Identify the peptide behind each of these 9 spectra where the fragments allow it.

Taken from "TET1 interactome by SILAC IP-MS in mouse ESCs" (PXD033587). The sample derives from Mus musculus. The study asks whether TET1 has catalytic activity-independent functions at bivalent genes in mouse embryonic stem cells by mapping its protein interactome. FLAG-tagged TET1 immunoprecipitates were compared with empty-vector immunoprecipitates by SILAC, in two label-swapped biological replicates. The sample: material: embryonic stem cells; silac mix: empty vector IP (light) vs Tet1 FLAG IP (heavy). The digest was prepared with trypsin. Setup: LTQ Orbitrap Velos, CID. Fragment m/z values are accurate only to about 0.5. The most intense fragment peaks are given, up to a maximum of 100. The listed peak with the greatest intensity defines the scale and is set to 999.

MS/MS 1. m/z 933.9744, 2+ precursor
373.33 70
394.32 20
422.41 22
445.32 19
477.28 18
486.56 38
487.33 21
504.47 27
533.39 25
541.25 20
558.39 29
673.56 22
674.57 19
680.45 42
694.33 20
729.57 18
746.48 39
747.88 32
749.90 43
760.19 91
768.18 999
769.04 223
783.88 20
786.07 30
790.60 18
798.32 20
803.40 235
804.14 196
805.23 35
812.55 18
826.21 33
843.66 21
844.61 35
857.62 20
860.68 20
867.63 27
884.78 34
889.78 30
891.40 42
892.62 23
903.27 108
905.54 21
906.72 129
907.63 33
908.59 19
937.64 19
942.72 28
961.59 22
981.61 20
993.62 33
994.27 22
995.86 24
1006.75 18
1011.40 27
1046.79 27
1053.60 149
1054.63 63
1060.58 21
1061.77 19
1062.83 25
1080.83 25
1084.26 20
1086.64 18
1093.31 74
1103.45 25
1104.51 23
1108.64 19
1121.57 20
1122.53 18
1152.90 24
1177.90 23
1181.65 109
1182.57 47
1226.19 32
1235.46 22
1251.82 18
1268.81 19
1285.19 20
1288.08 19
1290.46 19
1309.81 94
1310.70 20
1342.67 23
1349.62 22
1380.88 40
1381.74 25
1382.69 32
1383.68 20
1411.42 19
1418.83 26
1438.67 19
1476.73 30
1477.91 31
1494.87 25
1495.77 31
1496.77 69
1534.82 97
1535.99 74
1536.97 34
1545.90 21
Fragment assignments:
* 373.33 = y3
* 486.56 = y4
* 746.48 = y6
* 906.72 = y7
* 1053.60 = y8
* 1181.65 = y9
* 1309.81 = y10
* 1380.88 = y11
* 1534.82 = y13
* 768.18 = y13++
* 803.40 = y14++
* 558.39 = b6
* 961.59 = b9
* 1121.57 = b10
* 1494.87 = b13
* 541.25 = b6-NH3
* 1476.73 = b13-H2O
* 1477.91 = b13-NH3
* 907.63 = y7 isotope
* 1054.63 = y8 isotope
* 1122.53 = b10 isotope
* 1182.57 = y9 isotope
* 1310.70 = y10 isotope
* 1535.99 = y13 isotope
Sequence: FNAPGAQQFC(+57.02)FLLSTR(+10.01) (99%)
Elemental formula: C78[13C]6H125N19[15N]4O23S
Precursor neutral mass: 1865.934 Da

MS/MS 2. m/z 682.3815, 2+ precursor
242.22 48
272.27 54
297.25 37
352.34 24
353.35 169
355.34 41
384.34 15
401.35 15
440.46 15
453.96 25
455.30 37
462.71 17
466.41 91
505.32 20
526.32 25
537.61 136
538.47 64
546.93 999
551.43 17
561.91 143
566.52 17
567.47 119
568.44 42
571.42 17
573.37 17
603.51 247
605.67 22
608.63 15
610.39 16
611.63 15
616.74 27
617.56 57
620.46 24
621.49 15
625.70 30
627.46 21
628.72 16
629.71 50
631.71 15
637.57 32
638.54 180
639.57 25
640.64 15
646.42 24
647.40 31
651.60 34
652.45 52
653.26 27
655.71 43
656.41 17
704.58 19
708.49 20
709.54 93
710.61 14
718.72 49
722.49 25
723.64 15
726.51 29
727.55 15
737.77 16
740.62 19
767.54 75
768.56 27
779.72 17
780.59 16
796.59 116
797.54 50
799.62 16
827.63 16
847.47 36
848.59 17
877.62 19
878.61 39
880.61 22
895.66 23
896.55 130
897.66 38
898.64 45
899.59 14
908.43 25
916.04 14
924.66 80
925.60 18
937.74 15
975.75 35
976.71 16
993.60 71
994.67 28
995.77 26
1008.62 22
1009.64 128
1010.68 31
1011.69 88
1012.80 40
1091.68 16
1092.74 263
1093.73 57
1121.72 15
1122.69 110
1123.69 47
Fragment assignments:
* 353.35 = y3
* 466.41 = y4
* 567.47 = y5
* 638.54 = y6
* 709.54 = y7
* 355.34 = y7++
* 796.59 = y8
* 924.66 = y9
* 1092.74 = y11
* 546.93 = y11++
* 603.51 = y12++
* 272.27 = b3
* 568.44 = b6
* 726.51 = b8
* 797.54 = b9
* 898.64 = b10
* 1011.69 = b11
* 620.46 = y6-H2O
* 708.49 = b8-H2O
* 880.61 = b10-H2O
* 993.60 = b11-H2O
* 627.46 = a7
* 639.57 = y6 isotope
* 710.61 = y7 isotope
* 727.55 = b8 isotope
* 899.59 = b10 isotope
* 925.60 = y9 isotope
* 1012.80 = b11 isotope
* 1093.73 = y11 isotope
Sequence: SALPAQSAATLPAR(+10.01) (99%)
Elemental formula: C52[13C]6H100N14[15N]4O19
Species: Mus musculus
Precursor neutral mass: 1362.748 Da

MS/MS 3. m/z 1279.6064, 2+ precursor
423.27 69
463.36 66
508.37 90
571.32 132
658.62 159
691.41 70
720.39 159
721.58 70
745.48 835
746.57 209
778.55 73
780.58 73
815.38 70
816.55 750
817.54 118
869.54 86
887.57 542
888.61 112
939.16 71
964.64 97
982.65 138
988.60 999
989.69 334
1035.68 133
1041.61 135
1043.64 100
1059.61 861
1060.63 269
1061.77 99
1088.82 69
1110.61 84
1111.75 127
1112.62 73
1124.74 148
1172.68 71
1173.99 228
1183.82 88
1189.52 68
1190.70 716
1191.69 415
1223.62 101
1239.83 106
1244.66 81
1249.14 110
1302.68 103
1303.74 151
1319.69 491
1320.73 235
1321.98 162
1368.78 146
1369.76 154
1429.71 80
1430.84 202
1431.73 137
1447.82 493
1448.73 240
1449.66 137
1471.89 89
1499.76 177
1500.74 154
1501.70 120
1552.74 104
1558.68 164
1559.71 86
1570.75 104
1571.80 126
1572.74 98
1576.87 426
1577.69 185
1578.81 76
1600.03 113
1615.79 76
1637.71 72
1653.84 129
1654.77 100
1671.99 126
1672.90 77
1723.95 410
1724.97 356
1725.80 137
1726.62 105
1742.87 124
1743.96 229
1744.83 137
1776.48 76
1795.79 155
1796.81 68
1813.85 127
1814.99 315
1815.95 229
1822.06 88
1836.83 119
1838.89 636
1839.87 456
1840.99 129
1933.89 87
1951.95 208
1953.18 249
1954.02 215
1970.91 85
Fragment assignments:
* 571.32 = y5
* 745.48 = y7
* 816.55 = y8
* 887.57 = y9
* 988.60 = y10
* 1059.61 = y11
* 1190.70 = y12
* 1319.69 = y13
* 1447.82 = y14
* 1576.87 = y15
* 1723.95 = y16
* 1838.89 = y17
* 1951.95 = y18
* 720.39 = b6
* 982.65 = b8
* 1111.75 = b9
* 1239.83 = b10
* 1368.78 = b11
* 1499.76 = b12
* 1570.75 = b13
* 1742.87 = b15
* 1813.85 = b16
* 869.54 = y9-H2O
* 1041.61 = y11-H2O
* 1172.68 = y12-H2O
* 1302.68 = y13-NH3
* 1429.71 = y14-H2O
* 964.64 = b8-H2O
* 1552.74 = b13-H2O
* 1653.84 = b14-H2O
* 1970.91 = b18-NH3
* 508.37 = a4
* 721.58 = b6 isotope
* 746.57 = y7 isotope
* 888.61 = y9 isotope
* 989.69 = y10 isotope
* 1060.63 = y11 isotope
* 1112.62 = b9 isotope
* 1191.69 = y12 isotope
* 1320.73 = y13 isotope
* 1369.76 = b11 isotope
* 1448.73 = y14 isotope
* 1500.74 = b12 isotope
* 1571.80 = b13 isotope
* 1577.69 = y15 isotope
* 1724.97 = y16 isotope
* 1839.87 = y17 isotope
Sequence: LC(+57.02)YVALDFEQEMATAASSSSLEK(+8.01) (99%)
Elemental formula: C103[13C]6H172N24[15N]2O40S2
Precursor neutral mass: 2557.198 Da

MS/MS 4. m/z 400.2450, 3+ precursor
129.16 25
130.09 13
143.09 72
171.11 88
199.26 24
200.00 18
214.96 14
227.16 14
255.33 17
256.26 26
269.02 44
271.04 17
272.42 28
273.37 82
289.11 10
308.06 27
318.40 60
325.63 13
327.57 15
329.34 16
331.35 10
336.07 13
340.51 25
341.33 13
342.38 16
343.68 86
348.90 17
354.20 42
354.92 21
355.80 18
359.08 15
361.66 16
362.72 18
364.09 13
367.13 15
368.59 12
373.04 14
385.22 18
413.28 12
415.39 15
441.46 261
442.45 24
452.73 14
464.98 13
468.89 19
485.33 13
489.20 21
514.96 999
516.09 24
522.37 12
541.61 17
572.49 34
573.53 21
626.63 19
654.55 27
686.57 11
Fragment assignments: -
Sequence: no peptide assigned
Precursor neutral mass: 1197.713 Da

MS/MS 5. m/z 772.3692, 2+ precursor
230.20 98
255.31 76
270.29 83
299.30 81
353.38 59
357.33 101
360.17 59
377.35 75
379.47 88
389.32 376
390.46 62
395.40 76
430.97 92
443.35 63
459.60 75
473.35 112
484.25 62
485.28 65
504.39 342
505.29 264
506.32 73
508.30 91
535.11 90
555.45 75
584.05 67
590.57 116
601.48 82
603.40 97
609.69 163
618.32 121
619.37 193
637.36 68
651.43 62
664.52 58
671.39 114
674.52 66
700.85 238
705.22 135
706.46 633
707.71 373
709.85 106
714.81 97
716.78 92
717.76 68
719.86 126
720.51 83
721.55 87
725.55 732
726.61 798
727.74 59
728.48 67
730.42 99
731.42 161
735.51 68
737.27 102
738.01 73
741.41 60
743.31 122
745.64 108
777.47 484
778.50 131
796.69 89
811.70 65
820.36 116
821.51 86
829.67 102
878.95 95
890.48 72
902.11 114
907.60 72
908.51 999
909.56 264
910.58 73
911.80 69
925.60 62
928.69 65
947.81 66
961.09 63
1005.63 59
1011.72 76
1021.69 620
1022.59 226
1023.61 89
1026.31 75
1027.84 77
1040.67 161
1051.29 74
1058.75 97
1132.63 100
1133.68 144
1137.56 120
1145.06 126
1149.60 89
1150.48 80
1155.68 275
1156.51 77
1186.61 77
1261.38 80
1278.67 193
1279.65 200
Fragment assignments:
* 389.32 = y3
* 504.39 = y4
* 619.37 = y5
* 706.46 = y6
* 777.47 = y7
* 908.51 = y8
* 1021.69 = y9
* 1149.60 = y10
* 1278.67 = y11
* 395.40 = b3
* 925.60 = b8
* 1040.67 = b9
* 1155.68 = b10
* 890.48 = y8-H2O
* 1132.63 = y10-NH3
* 377.35 = b3-H2O
* 907.60 = b8-H2O
* 1137.56 = b10-H2O
* 390.46 = y3 isotope
* 778.50 = y7 isotope
* 909.56 = y8 isotope
* 1150.48 = y10 isotope
* 1156.51 = b10 isotope
Sequence: EK(+8.01)EQLMASDDFGR(+10.01) (99%)
Elemental formula: C51[13C]12H100N12[15N]6O24S
Species: Mus musculus
Precursor neutral mass: 1542.724 Da

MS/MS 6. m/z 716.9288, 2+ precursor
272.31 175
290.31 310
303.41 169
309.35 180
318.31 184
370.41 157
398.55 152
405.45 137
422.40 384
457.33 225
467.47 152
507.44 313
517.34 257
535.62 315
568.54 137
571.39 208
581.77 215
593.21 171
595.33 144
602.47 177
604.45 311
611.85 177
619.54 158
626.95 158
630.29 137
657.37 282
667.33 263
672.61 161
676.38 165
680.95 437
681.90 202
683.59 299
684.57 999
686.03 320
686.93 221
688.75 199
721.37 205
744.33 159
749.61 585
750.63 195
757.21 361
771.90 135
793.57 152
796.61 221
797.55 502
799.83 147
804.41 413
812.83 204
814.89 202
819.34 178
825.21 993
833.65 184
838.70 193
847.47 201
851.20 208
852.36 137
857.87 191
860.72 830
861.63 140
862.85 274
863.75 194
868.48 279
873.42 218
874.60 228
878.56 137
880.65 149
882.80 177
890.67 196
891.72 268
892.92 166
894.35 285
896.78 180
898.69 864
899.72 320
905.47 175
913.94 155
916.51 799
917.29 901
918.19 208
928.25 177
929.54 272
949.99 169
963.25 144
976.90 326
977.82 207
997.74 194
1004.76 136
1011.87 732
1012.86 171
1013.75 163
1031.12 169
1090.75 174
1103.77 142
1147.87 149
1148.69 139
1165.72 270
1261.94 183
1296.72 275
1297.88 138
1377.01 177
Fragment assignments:
* 370.41 = y3
* 457.33 = y4
* 571.39 = y5
* 684.57 = y6
* 797.55 = y7
* 898.69 = y8
* 1011.87 = y9
* 1296.72 = y12
* 309.35 = b3
* 422.40 = b4
* 535.62 = b5
* 749.61 = b7
* 862.85 = b8
* 976.90 = b9
* 405.45 = b4-NH3
* 619.54 = b6-NH3
* 1147.87 = b11-NH3
* 1261.94 = b12-NH3
* 750.63 = b7 isotope
* 863.75 = b8 isotope
* 899.72 = y8 isotope
* 977.82 = b9 isotope
* 1012.86 = y9 isotope
* 1297.88 = y12 isotope
Sequence: K(+8.01)GDILTLLNSTNK(+8.01) (99%)
Elemental formula: C49[13C]12H109N13[15N]4O21
Species: Mus musculus
Precursor neutral mass: 1431.843 Da

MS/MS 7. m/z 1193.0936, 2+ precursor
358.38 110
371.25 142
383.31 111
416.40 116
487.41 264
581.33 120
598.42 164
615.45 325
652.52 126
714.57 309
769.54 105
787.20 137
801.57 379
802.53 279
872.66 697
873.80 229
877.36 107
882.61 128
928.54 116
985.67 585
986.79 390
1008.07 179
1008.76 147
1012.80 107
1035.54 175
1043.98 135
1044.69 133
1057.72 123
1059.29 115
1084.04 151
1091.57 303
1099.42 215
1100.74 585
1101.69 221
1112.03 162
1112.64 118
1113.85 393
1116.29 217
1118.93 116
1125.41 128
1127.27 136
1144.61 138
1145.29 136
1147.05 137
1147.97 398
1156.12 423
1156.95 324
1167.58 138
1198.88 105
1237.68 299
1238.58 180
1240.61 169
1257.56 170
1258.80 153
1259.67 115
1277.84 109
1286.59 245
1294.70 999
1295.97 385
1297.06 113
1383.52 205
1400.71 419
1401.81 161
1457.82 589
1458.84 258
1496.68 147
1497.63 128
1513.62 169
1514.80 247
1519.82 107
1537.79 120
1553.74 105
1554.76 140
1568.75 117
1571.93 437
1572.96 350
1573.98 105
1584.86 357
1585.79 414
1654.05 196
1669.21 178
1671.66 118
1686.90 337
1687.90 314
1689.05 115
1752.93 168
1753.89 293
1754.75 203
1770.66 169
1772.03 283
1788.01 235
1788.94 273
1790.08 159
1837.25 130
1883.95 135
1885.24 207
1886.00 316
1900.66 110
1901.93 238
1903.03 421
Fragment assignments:
* 416.40 = y3
* 487.41 = y4
* 615.45 = y5
* 714.57 = y6
* 801.57 = y7
* 872.66 = y8
* 985.67 = y9
* 1100.74 = y10
* 1237.68 = y11
* 1294.70 = y12
* 1457.82 = y13
* 1571.93 = y14
* 1686.90 = y15
* 1788.01 = y16
* 1901.93 = y17
* 1008.07 = y18++
* 371.25 = b3
* 598.42 = b5
* 928.54 = b8
* 1091.57 = b9
* 1400.71 = b12
* 1513.62 = b13
* 1584.86 = b14
* 1883.95 = y17-H2O
* 581.33 = b5-NH3
* 1496.68 = b13-NH3
* 1752.93 = b16-H2O
* 1753.89 = b16-NH3
* 873.80 = y8 isotope
* 986.79 = y9 isotope
* 1101.69 = y10 isotope
* 1238.58 = y11 isotope
* 1401.81 = b12 isotope
* 1458.84 = y13 isotope
* 1497.63 = b13-NH3 isotope
* 1572.96 = y14 isotope
* 1585.79 = b14 isotope
* 1687.90 = y15 isotope
* 1754.75 = b16-NH3 isotope
* 1788.94 = y16 isotope
Sequence: (+57.02)-NQALNTDNYGHDLASVQALQR (55%)
Precursor neutral mass: 2384.173 Da

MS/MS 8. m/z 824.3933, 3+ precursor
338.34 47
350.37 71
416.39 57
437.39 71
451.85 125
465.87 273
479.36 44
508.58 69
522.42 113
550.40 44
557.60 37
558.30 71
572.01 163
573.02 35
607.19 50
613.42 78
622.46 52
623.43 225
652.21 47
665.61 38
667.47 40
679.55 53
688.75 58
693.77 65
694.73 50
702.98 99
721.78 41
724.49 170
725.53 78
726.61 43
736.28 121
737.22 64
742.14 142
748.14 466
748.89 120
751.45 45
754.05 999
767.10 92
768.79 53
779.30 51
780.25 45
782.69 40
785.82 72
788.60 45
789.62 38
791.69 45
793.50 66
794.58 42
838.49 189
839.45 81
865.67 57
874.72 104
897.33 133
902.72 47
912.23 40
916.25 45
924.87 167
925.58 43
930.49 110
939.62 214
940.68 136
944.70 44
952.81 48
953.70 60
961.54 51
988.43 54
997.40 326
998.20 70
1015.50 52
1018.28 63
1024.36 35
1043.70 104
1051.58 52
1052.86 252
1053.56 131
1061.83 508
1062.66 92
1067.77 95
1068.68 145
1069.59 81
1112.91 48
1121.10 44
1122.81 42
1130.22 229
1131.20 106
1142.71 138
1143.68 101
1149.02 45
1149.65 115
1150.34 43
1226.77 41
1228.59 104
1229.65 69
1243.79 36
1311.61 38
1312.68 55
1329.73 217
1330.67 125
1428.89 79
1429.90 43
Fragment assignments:
* 338.34 = y2
* 437.39 = y3
* 623.43 = y5
* 724.49 = y6
* 838.49 = y7
* 939.62 = y8
* 1068.68 = y9
* 1228.59 = y10
* 1329.73 = y11
* 1428.89 = y12
* 897.33 = y15++
* 961.54 = y16++
* 997.40 = y17++
* 1061.83 = y18++
* 1130.22 = y19++
* 754.05 = y19+++
* 350.37 = b3
* 479.36 = b4
* 550.40 = b5
* 679.55 = b6
* 930.49 = b8
* 465.87 = b8++
* 1043.70 = b9
* 1142.71 = b10
* 572.01 = b10++
* 1243.79 = b11
* 622.46 = b11++
* 767.10 = b13++
* 874.72 = b15++
* 924.87 = b16++
* 953.70 = b17++
* 1067.77 = b19++
* 1051.58 = y9-NH3
* 1312.68 = y11-NH3
* 522.42 = b9++ or a5
* 748.14 = y19-H2O+++ or y19-NH3+++
* 725.53 = y6 isotope
* 839.45 = y7 isotope
* 940.68 = y8 isotope
* 1069.59 = y9 isotope
* 1143.68 = b10 isotope
* 1229.65 = y10 isotope
* 1330.67 = y11 isotope
* 1429.90 = y12 isotope
Sequence: VLHEAEGH(+57.02)IVTC(+57.02)ETNTGEVYR (60%) or VLHEAE(+57.02)GHIVTC(+57.02)ETNTGEVYR (10%)
Same sequence; the site is what is uncertain.
Precursor neutral mass: 2470.158 Da

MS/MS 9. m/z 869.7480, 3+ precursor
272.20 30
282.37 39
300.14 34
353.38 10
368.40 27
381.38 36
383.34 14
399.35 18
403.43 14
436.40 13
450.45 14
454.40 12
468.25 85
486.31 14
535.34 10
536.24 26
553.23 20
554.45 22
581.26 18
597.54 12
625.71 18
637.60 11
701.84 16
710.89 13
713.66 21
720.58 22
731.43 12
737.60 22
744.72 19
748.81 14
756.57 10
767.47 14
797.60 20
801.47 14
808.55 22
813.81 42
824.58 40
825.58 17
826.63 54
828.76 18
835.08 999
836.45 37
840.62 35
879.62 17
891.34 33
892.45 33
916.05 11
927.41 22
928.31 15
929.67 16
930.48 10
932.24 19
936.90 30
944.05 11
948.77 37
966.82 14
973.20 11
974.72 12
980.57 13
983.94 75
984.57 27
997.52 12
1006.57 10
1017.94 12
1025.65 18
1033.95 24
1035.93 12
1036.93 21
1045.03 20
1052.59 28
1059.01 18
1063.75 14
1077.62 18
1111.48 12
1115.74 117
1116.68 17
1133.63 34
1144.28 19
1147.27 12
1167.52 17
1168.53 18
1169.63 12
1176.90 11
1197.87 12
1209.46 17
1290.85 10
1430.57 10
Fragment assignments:
* 282.37 = y5++
* 808.55 = y8
* 536.24 = b4
* 835.08 = b7
* 891.34 = b15-H2O++
Sequence: LC(+57.02)YVALDFEQE(+57.02)MATAASSSSLEK (25%) or LC(+57.02)YVALDFEQEM(+57.02)ATAASSSSLEK (15%) or LC(+57.02)YVALD(+57.02)FEQEMATAASSSSLEK (5%) or LC(+57.02)YVALDFE(+57.02)QEMATAASSSSLEK (5%)
Same sequence; the site is what is uncertain.
Precursor neutral mass: 2606.222 Da